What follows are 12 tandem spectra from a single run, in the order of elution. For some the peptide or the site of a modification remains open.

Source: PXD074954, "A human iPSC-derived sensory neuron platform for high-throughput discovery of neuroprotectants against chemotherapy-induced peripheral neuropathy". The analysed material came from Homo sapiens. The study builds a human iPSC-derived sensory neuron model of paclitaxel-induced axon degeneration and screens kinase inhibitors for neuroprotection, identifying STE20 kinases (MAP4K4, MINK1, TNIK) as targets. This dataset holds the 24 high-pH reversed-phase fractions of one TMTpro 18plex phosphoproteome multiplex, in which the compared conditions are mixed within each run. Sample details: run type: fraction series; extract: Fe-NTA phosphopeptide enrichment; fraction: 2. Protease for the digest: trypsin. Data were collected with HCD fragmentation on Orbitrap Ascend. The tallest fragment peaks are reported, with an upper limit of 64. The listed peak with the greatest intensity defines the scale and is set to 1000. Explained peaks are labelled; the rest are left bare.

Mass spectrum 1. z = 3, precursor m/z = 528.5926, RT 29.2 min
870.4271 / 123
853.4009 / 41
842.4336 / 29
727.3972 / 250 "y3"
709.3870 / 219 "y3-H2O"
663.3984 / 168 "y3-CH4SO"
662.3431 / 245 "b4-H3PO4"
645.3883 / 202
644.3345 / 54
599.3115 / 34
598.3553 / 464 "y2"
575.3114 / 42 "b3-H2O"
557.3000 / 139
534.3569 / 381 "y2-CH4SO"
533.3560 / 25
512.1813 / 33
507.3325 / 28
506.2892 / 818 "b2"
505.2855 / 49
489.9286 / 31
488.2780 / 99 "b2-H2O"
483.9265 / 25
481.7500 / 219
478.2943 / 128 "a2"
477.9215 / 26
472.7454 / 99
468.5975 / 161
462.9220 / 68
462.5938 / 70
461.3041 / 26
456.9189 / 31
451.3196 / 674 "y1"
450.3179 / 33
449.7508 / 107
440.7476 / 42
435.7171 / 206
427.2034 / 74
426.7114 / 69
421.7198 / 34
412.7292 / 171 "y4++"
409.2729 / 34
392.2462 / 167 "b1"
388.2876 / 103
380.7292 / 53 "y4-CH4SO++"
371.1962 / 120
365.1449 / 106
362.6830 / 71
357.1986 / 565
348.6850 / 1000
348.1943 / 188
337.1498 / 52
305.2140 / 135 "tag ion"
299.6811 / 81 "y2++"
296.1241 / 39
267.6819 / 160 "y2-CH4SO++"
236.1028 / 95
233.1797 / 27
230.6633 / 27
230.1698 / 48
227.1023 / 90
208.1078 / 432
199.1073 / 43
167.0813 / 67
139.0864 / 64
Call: (tmtpro)-SNSS(ph)PEM(ox)K(tmtpro) (confidence 0.60) or (tmtpro)-SNS(ph)SPEM(ox)K(tmtpro) (confidence 0.35)
Measured neutral mass: 1582.756 Da

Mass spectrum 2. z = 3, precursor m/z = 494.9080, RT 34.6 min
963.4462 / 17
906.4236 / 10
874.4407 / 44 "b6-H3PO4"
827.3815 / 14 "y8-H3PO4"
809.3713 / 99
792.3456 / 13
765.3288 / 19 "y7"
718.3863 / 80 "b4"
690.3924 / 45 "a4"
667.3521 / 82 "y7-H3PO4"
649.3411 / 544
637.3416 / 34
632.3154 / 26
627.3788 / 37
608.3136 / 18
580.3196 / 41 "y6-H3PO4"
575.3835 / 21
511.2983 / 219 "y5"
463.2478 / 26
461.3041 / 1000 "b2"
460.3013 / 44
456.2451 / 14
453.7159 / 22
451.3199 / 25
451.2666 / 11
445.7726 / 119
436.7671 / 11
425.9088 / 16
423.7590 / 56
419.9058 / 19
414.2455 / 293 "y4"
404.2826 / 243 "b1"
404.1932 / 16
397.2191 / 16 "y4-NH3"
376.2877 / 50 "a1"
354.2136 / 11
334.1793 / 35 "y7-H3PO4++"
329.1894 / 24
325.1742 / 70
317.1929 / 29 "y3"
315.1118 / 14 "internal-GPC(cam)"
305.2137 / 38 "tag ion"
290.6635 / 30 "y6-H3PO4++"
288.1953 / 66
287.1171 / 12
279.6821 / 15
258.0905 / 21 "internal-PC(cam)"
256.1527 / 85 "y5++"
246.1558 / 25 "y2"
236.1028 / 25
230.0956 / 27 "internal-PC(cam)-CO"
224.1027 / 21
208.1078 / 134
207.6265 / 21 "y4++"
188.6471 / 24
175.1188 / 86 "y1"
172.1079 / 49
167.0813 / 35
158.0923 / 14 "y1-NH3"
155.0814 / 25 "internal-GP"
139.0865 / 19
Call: (tmtpro)-VGPC(cam)SS(ph)PPAAR (confidence 0.98)
Modifications: a TMTpro tag on the N-terminus, carbamidomethylation on C4 and phosphorylation on S6
Elemental formula: C53[13C]7H101N16[15N]2O21PS
Precursor error: -0.1 ppm
Cleavages seen: 8 of 10
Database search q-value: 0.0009
Measured neutral mass: 1481.702 Da

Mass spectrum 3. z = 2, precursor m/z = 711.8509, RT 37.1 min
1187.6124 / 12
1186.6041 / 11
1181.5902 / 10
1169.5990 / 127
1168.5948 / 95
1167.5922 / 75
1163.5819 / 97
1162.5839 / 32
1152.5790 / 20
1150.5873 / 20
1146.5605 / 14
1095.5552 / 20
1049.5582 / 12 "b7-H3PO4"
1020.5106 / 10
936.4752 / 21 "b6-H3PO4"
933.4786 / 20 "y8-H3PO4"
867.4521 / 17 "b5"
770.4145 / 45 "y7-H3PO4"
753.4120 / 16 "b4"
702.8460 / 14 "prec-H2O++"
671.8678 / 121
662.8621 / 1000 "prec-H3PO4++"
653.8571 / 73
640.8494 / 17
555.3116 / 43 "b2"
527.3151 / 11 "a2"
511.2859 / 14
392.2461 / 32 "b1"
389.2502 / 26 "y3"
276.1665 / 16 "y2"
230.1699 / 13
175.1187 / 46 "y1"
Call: (tmtpro)-SYPTNS(ph)LTR (confidence 0.99)
Modifications: a TMTpro tag on the N-terminus and phosphorylation on S6
Elemental formula: C52[13C]7H97N14[15N]2O22P
Precursor error: -0.3 ppm
Cleavages seen: 7 of 8
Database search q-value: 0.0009
Measured neutral mass: 1421.687 Da

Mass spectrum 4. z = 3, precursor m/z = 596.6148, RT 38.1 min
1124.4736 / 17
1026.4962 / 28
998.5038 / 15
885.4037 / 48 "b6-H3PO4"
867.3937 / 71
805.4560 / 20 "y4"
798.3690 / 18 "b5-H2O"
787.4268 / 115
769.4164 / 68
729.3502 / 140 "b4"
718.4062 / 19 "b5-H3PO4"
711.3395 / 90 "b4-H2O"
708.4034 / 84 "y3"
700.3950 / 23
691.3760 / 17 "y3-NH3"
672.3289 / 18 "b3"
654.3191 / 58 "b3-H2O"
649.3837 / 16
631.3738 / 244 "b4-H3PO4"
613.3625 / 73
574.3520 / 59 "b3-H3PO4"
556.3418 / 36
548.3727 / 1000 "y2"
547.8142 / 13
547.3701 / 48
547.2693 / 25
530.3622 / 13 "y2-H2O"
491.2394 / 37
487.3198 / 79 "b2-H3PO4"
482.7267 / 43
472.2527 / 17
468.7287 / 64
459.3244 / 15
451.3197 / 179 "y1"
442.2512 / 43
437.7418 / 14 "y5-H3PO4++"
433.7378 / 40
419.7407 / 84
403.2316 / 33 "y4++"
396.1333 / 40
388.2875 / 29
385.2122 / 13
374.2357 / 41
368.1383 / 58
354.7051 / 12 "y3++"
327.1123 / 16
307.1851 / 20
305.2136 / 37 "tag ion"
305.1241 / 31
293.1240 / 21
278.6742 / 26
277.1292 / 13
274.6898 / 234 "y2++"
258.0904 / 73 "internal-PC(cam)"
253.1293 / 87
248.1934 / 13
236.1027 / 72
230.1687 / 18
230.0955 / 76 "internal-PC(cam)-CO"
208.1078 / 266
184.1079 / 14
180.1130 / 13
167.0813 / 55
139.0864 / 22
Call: (tmtpro)-S(ph)LSGSS(ph)PC(cam)PK(tmtpro) (confidence 0.98)
Modifications: a TMTpro tag on the N-terminus, phosphorylation on S1, phosphorylation on S6, carbamidomethylation on C8 and a TMTpro tag on K10
Elemental formula: C57[13C]14H122N14[15N]4O28P2S
Precursor error: +0.2 ppm
Cleavages seen: 6 of 9
Measured neutral mass: 1786.823 Da

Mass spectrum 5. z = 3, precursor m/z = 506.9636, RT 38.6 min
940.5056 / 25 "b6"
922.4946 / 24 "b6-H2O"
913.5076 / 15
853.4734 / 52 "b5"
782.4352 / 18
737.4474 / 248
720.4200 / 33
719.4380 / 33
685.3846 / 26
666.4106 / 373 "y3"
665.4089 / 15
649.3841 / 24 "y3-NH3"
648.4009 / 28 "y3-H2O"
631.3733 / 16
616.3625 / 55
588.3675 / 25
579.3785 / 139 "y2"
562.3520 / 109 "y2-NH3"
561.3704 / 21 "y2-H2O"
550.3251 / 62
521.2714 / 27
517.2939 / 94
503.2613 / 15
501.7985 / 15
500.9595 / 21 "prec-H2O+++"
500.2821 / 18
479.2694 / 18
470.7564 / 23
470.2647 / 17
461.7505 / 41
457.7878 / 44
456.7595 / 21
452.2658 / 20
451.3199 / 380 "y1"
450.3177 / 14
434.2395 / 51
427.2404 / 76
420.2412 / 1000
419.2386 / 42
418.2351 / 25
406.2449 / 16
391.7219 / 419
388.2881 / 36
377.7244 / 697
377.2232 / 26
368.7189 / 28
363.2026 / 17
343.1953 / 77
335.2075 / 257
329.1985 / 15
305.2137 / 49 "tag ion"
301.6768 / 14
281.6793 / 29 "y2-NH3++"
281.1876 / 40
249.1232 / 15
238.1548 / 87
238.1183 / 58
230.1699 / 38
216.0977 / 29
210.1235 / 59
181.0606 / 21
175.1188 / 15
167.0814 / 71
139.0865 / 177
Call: (tmtpro)-SVTFNSQK(tmtpro) (confidence 0.90)
Modifications: a TMTpro tag on the N-terminus and a TMTpro tag on K8
Elemental formula: C55[13C]14H113N13[15N]4O20
Precursor error: -0.6 ppm
Cleavages seen: 3 of 7
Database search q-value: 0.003
Measured neutral mass: 1517.869 Da

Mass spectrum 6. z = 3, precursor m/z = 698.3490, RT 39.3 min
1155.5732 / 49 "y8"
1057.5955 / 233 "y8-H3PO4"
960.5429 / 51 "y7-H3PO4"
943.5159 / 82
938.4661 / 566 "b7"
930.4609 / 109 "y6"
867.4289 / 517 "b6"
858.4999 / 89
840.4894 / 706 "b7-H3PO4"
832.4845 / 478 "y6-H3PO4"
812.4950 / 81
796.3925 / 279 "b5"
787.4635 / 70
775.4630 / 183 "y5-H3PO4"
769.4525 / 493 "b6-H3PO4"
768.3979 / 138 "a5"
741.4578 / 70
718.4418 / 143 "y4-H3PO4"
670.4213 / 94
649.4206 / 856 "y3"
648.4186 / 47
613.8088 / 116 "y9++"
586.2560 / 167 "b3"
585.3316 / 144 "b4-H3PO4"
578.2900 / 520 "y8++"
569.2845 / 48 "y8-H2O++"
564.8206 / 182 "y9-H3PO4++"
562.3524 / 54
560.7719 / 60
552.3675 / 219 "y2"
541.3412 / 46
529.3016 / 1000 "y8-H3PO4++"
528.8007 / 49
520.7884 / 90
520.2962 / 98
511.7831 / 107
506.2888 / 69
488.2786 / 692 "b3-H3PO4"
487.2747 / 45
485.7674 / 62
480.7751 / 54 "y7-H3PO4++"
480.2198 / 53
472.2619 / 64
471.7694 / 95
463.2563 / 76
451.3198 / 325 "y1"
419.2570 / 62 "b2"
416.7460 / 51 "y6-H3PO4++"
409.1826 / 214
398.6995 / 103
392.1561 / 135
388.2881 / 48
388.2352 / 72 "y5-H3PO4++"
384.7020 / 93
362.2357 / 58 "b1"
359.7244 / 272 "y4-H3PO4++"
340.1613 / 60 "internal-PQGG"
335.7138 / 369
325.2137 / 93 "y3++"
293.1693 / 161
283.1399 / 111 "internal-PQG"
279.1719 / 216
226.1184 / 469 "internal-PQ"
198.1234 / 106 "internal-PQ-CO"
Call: (tmtpro)-GGS(ph)PLAAPQGGS(ph)PTK(tmtpro) (confidence 0.99)
Modifications: a TMTpro tag on the N-terminus, phosphorylation on S3, phosphorylation on S12 and a TMTpro tag on K15
Elemental formula: C72[13C]14H145N19[15N]4O32P2
Precursor error: -0.0 ppm
Cleavages seen: 10 of 14
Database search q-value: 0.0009
Measured neutral mass: 2092.025 Da

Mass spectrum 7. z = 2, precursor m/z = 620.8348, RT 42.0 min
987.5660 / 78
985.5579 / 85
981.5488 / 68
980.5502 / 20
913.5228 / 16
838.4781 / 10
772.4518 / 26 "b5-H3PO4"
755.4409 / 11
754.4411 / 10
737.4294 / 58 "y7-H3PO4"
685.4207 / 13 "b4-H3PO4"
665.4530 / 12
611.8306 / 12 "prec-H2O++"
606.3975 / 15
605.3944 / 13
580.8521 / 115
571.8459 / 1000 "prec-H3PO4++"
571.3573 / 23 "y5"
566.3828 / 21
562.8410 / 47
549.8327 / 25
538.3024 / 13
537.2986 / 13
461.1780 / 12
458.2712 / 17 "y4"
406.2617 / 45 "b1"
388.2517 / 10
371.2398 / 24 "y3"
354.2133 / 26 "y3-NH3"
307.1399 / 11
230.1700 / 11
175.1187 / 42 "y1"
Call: (tmtpro)-TPS(ph)ISPVR (confidence 0.65) or (tmtpro)-T(ph)PSISPVR (confidence 0.35)
Measured neutral mass: 1239.655 Da

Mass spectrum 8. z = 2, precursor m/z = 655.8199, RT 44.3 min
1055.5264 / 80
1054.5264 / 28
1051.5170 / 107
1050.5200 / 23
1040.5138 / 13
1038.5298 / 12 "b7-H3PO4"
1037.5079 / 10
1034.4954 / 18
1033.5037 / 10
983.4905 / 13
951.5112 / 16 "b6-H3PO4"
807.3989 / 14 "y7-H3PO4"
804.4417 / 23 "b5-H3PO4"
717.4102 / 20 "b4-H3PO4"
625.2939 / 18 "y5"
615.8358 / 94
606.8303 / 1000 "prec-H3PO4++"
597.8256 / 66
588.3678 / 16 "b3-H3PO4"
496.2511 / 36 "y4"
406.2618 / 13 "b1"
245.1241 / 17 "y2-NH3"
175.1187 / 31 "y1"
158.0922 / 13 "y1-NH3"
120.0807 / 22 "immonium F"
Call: (tmtpro)-TLS(ph)ESFSR (confidence 0.95)
Modifications: a TMTpro tag on the N-terminus and phosphorylation on S3
Elemental formula: C47[13C]7H89N12[15N]2O21P
Precursor error: +1.0 ppm
Cleavages seen: 4 of 7
Measured neutral mass: 1309.625 Da

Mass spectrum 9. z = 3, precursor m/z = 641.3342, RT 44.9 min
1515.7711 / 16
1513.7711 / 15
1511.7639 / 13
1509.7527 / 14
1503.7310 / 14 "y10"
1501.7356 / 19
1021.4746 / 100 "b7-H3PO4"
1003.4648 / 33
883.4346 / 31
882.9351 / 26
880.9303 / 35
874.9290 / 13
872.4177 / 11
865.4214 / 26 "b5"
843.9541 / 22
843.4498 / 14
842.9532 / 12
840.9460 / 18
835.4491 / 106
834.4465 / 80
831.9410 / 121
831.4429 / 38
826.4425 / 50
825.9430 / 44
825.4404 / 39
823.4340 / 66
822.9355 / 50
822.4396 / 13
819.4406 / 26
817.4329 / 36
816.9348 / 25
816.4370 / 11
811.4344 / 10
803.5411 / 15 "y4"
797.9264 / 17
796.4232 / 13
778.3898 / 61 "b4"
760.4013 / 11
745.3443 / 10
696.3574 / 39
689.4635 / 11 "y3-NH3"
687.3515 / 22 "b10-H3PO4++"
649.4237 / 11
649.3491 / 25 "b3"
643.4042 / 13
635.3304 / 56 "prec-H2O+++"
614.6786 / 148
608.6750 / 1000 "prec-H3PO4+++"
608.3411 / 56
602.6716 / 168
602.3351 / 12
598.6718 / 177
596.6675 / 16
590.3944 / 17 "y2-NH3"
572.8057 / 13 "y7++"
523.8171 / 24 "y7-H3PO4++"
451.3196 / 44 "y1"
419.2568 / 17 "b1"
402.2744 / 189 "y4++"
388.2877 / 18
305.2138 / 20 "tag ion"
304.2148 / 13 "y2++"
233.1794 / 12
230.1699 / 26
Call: (tmtpro)-NTEESSS(ph)PVRK(tmtpro) (confidence 0.80) or (tmtpro)-NTEESS(ph)SPVRK(tmtpro) (confidence 0.20)
Measured neutral mass: 1920.981 Da

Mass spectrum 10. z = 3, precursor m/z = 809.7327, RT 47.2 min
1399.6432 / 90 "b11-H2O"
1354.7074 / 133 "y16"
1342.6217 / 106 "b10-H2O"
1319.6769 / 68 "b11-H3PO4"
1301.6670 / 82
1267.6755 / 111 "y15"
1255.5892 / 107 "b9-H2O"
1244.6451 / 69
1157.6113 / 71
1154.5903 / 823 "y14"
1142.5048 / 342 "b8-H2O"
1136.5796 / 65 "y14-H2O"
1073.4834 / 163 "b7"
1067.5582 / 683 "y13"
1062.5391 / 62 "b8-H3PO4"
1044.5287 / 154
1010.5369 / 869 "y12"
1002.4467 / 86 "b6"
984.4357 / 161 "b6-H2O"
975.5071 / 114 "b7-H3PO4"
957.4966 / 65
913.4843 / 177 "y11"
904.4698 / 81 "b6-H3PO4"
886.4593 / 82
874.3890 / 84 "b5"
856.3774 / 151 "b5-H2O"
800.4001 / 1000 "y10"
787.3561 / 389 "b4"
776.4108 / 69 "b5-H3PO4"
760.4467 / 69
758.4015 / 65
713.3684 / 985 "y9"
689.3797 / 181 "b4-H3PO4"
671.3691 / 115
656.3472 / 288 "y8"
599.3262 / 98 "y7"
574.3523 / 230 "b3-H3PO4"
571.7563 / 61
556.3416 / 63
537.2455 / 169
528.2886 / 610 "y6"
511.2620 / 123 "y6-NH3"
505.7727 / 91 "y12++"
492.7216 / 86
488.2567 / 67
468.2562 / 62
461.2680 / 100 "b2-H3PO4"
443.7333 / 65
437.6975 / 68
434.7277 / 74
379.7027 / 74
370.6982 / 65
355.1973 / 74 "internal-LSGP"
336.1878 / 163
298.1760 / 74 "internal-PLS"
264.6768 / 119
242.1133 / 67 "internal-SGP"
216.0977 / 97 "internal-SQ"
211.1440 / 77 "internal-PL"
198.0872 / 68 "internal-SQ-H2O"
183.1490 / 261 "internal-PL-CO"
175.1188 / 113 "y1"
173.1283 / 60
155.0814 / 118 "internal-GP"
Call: (tmtpro)-SS(ph)IDSQASLSGPLSGGAPGAGAR (confidence 0.60) or (tmtpro)-S(ph)SIDSQASLSGPLSGGAPGAGAR (confidence 0.40)
Measured neutral mass: 2426.176 Da

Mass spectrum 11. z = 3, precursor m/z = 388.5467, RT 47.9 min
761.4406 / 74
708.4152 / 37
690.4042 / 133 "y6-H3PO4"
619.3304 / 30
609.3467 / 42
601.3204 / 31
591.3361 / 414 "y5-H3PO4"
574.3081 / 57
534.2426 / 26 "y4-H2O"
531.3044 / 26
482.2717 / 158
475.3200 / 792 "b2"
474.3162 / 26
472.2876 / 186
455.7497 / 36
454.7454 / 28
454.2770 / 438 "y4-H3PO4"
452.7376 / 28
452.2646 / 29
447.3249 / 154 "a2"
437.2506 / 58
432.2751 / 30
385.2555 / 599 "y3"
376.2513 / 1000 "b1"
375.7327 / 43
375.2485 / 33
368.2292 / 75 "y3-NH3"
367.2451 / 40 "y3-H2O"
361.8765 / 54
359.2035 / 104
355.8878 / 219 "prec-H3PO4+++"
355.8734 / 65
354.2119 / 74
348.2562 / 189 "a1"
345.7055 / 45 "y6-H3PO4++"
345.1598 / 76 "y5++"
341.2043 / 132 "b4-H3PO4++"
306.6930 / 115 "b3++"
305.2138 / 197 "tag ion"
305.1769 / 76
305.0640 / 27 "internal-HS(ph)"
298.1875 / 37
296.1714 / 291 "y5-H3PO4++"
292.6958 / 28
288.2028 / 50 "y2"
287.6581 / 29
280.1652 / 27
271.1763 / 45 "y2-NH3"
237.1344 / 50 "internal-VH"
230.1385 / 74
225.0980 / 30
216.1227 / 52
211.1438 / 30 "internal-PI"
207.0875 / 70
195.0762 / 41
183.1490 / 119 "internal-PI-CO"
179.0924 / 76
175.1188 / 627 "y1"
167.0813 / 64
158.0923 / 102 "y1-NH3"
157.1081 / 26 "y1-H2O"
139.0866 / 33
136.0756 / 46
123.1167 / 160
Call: (tmtpro)-AVHS(ph)PIR (confidence 0.99)
Modifications: a TMTpro tag on the N-terminus and phosphorylation on S4
Elemental formula: C42[13C]7H84N13[15N]2O15P
Precursor error: -0.2 ppm
Cleavages seen: 6 of 6
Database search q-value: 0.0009
Measured neutral mass: 1162.618 Da

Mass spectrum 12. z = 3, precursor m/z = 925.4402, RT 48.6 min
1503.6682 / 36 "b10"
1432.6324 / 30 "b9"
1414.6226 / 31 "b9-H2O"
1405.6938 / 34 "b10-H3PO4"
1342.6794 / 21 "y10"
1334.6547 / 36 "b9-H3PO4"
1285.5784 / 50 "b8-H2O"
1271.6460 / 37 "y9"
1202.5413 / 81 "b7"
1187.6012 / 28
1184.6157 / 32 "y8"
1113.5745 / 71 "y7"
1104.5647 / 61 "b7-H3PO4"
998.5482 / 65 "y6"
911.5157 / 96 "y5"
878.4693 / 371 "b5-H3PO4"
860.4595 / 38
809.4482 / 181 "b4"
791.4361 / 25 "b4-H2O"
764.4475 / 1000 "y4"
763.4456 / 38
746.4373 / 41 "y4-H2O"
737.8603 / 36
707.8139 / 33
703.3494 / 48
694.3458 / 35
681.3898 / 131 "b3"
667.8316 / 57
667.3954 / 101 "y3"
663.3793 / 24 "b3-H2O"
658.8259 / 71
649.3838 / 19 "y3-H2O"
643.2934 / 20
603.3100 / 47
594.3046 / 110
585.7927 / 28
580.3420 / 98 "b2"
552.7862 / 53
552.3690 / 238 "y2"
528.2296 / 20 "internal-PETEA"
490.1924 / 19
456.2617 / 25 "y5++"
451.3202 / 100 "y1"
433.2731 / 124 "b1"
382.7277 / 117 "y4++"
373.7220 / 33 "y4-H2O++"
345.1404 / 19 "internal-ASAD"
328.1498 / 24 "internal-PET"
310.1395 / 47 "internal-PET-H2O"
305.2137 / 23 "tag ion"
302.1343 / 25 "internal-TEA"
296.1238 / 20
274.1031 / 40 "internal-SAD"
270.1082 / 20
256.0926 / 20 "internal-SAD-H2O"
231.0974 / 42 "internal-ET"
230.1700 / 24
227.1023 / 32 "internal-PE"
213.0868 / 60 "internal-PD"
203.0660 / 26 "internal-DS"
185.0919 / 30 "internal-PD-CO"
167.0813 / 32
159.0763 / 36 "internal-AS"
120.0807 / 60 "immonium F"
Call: (tmtpro)-QFTQS(ph)PETEASADSFPDTK(tmtpro) (confidence 0.99)
Modifications: a TMTpro tag on the N-terminus, phosphorylation on S5 and a TMTpro tag on K19
Elemental formula: C105[13C]14H183N24[15N]4O45P
Precursor error: +0.2 ppm
Cleavages seen: 15 of 18
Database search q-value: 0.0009
Measured neutral mass: 2773.299 Da